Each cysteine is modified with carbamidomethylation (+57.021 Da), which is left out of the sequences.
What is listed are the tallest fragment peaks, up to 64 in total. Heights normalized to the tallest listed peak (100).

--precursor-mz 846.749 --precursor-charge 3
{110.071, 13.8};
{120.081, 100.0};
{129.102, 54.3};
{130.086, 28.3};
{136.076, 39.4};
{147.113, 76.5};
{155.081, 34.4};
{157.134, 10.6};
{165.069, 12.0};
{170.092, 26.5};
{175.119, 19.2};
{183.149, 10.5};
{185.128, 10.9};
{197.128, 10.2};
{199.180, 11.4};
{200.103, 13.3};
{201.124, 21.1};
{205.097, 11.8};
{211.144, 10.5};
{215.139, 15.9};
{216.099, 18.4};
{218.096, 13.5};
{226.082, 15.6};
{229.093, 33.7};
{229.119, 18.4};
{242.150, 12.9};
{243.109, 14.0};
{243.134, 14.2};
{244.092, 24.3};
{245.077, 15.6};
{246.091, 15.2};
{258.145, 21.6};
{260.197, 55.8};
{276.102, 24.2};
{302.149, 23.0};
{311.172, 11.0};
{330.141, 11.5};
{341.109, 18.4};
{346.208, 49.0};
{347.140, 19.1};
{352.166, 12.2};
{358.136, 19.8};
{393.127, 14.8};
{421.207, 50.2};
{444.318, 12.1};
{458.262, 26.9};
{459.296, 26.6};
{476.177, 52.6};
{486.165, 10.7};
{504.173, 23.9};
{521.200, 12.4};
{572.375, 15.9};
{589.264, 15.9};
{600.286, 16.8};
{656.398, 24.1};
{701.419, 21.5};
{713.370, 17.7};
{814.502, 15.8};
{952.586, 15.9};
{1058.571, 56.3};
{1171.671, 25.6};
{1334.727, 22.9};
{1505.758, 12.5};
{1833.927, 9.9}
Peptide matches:
  NMM(+15.99)QALQSIFTTNDRDPDAILK [90%]
Mods: oxidation on M3 | Calculated mass: 2537.2254 Da | Share of listed intensity explained: 29% | Bonds covered: 8 of 21 | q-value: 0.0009 | Precursor neutral mass: 2537.225 Da
Fragment annotation:
{110.071, 13.8} = ?;
{120.081, 100.0} = imm. F;
{129.102, 54.3} = y1-H2O+;
{130.086, 28.3} = y1-NH3+;
{136.076, 39.4} = ?;
{147.113, 76.5} = y1+;
{155.081, 34.4} = ?;
{157.134, 10.6} = ?;
{165.069, 12.0} = ?;
{170.092, 26.5} = ?;
{175.119, 19.2} = ?;
{183.149, 10.5} = ?;
{185.128, 10.9} = ?;
{197.128, 10.2} = ?;
{199.180, 11.4} = ?;
{200.103, 13.3} = ?;
{201.124, 21.1} = ?;
{205.097, 11.8} = ?;
{211.144, 10.5} = ?;
{215.139, 15.9} = ?;
{216.099, 18.4} = ?;
{218.096, 13.5} = a2+;
{226.082, 15.6} = ?;
{229.093, 33.7} = ?;
{229.119, 18.4} = ?;
{242.150, 12.9} = ?;
{243.109, 14.0} = ?;
{243.134, 14.2} = ?;
{244.092, 24.3} = ?;
{245.077, 15.6} = ?;
{246.091, 15.2} = b2+;
{258.145, 21.6} = ?;
{260.197, 55.8} = y2+;
{276.102, 24.2} = ?;
{302.149, 23.0} = ?;
{311.172, 11.0} = ?;
{330.141, 11.5} = ?;
{341.109, 18.4} = ?;
{346.208, 49.0} = ?;
{347.140, 19.1} = internal M(+15.99)QA;
{352.166, 12.2} = ?;
{358.136, 19.8} = ?;
{393.127, 14.8} = b3+;
{421.207, 50.2} = ?;
{444.318, 12.1} = y4+;
{458.262, 26.9} = ?;
{459.296, 26.6} = ?;
{476.177, 52.6} = ?;
{486.165, 10.7} = ?;
{504.173, 23.9} = ?;
{521.200, 12.4} = ?;
{572.375, 15.9} = ?;
{589.264, 15.9} = ?;
{600.286, 16.8} = ?;
{656.398, 24.1} = y6+;
{701.419, 21.5} = ?;
{713.370, 17.7} = ?;
{814.502, 15.8} = ?;
{952.586, 15.9} = ?;
{1058.571, 56.3} = ?;
{1171.671, 25.6} = ?;
{1334.727, 22.9} = ?;
{1505.758, 12.5} = y13+;
{1833.927, 9.9} = y16+

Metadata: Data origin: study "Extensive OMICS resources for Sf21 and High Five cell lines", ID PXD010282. Species in the dataset: Spodoptera frugiperda and Trichoplusia ni. The sample: strain: Sf21; material: cells; extract: tryptic peptides, high pH reversed-phase prefractionated; method: MaxQuant Andromeda peak list, HCD FTMS. The sample was digested using trypsin. Peaks come from MaxQuant's processed lists, in which most multiply charged fragments are given as 1+.